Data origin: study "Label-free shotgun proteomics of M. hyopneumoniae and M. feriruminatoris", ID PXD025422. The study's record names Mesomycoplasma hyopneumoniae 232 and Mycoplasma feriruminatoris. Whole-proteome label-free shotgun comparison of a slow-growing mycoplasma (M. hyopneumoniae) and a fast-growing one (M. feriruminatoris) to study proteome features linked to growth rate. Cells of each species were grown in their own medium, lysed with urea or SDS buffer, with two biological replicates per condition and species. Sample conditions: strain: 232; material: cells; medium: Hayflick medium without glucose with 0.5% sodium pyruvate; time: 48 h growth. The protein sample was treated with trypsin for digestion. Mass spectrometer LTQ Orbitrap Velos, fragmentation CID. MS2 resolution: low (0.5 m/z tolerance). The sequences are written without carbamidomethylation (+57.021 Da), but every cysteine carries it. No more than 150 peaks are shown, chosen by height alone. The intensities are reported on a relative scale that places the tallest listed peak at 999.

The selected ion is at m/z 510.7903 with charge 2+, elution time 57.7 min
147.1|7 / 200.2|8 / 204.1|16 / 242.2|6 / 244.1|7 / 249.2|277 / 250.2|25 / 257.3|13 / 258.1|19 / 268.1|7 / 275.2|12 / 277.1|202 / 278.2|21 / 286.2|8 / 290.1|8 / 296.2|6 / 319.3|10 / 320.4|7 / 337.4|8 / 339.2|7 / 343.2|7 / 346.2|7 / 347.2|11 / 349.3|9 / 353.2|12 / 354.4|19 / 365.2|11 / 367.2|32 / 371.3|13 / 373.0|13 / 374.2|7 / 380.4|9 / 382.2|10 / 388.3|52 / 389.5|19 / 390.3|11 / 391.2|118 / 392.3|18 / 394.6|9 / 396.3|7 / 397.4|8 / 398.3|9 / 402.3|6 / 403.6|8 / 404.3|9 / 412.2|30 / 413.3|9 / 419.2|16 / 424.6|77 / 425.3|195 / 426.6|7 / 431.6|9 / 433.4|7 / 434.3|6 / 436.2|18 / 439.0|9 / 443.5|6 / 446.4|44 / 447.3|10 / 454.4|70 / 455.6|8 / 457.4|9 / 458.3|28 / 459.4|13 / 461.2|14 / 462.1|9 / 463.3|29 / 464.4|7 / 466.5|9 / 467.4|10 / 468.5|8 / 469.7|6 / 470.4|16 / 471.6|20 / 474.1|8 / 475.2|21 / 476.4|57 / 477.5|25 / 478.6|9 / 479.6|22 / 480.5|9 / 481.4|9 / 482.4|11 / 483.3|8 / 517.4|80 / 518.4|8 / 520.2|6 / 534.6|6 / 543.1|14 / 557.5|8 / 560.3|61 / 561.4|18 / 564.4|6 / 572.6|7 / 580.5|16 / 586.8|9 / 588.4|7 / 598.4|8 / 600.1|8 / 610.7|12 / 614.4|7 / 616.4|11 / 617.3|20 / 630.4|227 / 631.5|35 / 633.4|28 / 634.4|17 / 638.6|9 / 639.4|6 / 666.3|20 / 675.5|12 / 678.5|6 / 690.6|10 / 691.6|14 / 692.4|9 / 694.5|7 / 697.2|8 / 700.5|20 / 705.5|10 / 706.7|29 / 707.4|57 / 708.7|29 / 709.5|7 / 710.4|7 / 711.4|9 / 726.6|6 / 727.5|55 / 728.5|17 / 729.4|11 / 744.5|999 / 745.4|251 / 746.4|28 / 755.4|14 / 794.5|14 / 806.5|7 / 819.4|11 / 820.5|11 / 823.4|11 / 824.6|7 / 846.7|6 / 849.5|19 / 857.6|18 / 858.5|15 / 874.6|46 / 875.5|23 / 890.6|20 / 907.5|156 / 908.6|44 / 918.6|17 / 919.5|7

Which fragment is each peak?
y3 +LQK	388.3
y4 +E	517.4
y5 +L	630.4
y6 +N	744.5
y7 +Y	907.5
y7^2+	454.4
b2 +IY	277.1
b3 +N	391.2
b5 +LE	633.4
b6 +L	746.4
b7 +Q	874.6
y6-NH3	727.5
a2	249.2
a4	476.4
b3 isotope	392.3
y4 isotope	518.4
y5 isotope	631.5
y6-NH3 isotope	728.5
y6 isotope	745.4
b7 isotope	875.5
y7 isotope	908.6

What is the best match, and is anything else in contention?
#1 IYNLELQK	confident